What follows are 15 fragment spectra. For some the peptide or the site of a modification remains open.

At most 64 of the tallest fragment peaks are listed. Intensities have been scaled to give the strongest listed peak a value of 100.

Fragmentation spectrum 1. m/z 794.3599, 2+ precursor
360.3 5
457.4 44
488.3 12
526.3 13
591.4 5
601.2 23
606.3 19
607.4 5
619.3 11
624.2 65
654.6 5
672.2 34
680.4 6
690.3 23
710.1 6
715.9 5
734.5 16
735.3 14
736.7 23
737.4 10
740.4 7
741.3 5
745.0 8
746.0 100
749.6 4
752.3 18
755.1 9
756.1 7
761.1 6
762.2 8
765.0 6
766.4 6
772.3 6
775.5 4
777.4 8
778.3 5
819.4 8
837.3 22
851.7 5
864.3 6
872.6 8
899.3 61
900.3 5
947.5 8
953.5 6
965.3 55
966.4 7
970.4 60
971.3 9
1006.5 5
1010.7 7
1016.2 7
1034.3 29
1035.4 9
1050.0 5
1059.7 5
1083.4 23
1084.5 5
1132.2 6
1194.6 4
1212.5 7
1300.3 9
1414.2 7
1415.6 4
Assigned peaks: no assignments
Assignment: no confident match

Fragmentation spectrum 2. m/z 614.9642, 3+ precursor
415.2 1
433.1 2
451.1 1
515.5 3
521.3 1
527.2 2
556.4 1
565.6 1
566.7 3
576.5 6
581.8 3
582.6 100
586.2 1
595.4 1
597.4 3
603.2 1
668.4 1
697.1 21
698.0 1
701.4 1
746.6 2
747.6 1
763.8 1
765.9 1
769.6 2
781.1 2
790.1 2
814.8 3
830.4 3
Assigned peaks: no assignments
Assignment: unidentified

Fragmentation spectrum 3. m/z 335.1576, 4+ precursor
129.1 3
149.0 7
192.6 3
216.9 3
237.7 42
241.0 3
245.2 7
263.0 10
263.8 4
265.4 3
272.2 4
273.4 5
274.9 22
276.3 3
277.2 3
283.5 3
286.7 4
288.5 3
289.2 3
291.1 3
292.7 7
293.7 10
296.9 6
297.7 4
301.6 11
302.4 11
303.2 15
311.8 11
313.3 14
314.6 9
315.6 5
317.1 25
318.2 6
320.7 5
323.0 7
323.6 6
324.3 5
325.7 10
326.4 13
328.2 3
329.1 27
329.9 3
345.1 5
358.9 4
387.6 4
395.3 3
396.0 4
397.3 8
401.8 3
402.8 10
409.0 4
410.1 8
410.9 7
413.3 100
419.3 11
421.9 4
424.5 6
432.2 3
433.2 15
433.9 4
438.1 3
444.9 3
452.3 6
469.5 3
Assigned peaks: no assignments
Assignment: unknown

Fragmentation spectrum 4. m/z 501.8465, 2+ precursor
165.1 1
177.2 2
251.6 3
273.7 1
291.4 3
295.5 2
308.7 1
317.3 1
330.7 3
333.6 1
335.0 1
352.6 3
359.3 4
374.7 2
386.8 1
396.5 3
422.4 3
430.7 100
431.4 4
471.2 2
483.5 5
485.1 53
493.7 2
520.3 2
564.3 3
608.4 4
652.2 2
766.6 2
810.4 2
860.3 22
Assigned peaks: no assignments
Assignment: no reliable match

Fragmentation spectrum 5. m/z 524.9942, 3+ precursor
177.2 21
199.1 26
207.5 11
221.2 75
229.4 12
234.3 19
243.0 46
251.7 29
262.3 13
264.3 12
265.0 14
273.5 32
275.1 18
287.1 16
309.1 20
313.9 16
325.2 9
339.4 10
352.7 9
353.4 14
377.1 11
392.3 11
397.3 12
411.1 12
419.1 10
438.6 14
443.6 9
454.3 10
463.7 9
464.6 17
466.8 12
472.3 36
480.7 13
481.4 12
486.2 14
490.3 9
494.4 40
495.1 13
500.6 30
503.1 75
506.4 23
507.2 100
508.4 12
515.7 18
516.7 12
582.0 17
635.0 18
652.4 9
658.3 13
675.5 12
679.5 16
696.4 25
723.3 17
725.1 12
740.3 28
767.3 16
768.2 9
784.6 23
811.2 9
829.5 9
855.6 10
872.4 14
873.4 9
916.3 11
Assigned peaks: no assignments
Assignment: unknown

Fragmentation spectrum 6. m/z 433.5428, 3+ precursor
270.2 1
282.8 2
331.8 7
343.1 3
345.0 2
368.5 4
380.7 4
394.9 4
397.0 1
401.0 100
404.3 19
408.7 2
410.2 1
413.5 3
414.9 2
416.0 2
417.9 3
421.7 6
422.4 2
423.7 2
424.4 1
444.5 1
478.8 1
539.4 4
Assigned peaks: no assignments
Assignment: unassigned

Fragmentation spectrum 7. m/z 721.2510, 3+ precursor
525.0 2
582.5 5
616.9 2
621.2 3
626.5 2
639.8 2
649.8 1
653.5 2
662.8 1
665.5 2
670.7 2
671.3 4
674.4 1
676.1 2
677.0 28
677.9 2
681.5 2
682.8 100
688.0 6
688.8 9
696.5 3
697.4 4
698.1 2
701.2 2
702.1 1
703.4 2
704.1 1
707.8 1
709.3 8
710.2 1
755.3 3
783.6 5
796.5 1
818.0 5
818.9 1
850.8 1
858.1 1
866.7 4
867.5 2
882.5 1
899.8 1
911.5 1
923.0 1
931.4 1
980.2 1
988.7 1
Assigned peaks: no assignments
Assignment: none found

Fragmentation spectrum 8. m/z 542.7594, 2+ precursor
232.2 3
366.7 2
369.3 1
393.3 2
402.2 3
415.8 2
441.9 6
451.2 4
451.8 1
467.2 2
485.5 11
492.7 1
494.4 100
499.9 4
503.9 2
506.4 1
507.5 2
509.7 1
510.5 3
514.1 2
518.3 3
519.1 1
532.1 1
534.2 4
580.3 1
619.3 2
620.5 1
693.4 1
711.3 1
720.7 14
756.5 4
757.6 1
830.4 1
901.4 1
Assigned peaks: no assignments
Assignment: unassigned

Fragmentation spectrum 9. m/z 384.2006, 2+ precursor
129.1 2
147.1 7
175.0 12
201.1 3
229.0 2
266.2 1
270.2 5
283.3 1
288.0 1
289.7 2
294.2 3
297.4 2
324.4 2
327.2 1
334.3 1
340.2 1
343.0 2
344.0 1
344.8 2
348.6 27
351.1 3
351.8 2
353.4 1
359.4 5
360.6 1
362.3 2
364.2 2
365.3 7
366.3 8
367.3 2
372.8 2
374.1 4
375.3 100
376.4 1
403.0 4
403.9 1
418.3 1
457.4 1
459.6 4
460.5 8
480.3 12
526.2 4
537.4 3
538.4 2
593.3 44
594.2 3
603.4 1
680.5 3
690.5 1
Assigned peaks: 375.3 (p-18^2) | 593.3 (y5) | 480.3 (y4) | 175.0 (b2) | 365.3 (y3) | 270.2 (b3-18) | 294.2 (y2) | 680.5 (y6) | 594.2 (y5+i) | 129.1 (y1-18)
Assignment: SSLDAFK
P(correct): 0.95
Not ruled out: none found
Calculated mass: 766.3861 Da; Explained intensity: 61%; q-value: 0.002

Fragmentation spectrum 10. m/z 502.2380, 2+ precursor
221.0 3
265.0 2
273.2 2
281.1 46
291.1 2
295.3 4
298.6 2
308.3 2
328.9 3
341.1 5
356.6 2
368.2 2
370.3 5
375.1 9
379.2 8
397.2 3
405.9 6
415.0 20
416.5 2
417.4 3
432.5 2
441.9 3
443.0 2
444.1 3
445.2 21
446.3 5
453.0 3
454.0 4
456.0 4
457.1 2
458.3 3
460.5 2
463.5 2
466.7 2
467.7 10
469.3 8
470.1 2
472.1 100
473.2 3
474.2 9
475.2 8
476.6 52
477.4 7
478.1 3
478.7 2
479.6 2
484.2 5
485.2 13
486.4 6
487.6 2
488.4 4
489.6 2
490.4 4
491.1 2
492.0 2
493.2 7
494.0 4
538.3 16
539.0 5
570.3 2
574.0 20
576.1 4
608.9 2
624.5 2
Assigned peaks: no assignments
Assignment: unknown

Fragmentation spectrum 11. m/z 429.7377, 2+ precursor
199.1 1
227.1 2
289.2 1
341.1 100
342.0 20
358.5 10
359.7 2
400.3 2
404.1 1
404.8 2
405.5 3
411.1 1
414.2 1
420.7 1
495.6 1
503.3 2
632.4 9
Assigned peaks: 632.4 (y5) | 503.3 (y4)
Assignment: LLEVDNR
P(correct): 0.40
Not ruled out: LIEVDNR 0.40; LLEDVNR 0.05

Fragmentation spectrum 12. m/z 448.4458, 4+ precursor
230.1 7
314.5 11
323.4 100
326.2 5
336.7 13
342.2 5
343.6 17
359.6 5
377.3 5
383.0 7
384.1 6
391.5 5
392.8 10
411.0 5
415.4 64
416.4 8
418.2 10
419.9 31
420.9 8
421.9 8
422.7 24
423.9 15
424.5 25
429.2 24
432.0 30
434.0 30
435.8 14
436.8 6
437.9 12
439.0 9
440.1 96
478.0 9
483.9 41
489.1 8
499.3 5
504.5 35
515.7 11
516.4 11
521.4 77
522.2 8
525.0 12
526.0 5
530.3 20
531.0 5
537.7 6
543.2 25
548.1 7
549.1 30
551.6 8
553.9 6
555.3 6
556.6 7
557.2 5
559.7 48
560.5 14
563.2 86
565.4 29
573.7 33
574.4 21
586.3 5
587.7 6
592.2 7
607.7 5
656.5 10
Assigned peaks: 323.4 (y6^2) | 521.4 (y13^3) | 415.4 (b10^3) | 559.7 (y14^3) | 483.9 (y12^3) | 504.5 (y9^2) | 573.7 (b9^2) | 549.1 (b14^3) | 434.0 (y4) | 530.3 (y5-18) | 343.6 (b6-98^2) | 525.0 (b9-98^2) | 656.5 (y11^2) | 230.1 (b2) | 548.1 (y5) | 587.7 (y10^2)
Assignment: NDLHHS(+79.97)PQHPNTADK
P(correct): 0.85
Not ruled out: none found
Calculated mass: 1789.7533 Da; Explained intensity: 44%; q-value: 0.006

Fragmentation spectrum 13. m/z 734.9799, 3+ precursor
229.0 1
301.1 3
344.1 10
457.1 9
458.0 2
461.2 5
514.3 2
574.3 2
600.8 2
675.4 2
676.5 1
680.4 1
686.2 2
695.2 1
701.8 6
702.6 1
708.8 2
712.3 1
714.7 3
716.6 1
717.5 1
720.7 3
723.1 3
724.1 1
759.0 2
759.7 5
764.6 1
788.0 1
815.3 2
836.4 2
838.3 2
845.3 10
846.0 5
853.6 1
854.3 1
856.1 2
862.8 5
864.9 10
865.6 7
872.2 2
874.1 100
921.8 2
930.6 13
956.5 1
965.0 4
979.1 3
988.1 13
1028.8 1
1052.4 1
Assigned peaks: no assignments
Assignment: unassigned

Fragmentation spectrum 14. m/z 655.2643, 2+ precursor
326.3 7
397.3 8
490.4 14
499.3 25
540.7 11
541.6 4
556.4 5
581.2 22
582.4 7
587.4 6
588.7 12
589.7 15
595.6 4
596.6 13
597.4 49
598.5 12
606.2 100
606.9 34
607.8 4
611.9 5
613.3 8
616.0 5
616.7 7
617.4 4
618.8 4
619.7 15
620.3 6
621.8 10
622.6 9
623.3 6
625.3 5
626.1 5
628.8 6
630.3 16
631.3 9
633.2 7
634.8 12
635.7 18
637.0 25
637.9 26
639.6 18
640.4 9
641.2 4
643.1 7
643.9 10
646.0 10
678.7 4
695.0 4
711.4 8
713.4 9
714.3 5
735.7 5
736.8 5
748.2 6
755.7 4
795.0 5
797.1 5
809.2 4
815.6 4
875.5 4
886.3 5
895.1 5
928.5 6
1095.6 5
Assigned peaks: no assignments
Assignment: unidentified

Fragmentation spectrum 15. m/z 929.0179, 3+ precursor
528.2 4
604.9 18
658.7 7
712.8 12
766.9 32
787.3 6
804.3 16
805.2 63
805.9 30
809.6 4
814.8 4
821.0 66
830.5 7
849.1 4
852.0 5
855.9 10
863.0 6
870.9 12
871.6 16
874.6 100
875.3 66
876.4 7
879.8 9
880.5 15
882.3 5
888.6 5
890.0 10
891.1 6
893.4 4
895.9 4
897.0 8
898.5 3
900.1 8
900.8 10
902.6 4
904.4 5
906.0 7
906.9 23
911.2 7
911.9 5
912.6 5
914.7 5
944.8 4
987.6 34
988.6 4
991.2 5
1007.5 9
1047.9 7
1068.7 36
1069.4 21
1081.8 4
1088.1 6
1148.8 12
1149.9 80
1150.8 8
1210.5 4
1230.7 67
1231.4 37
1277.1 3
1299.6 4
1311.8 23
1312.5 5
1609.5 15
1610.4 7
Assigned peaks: no assignments
Assignment: none found

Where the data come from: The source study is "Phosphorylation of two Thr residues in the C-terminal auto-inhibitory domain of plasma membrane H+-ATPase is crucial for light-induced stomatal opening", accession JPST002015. This sample is of Arabidopsis thaliana origin. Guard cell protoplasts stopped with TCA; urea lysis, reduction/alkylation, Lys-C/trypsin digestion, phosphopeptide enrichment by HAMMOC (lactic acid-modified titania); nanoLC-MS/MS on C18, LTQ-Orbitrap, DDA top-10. Digestion protease: trypsin. Mass spectrometer: LTQ Orbitrap. Expect fragment mass errors of up to 0.5 m/z.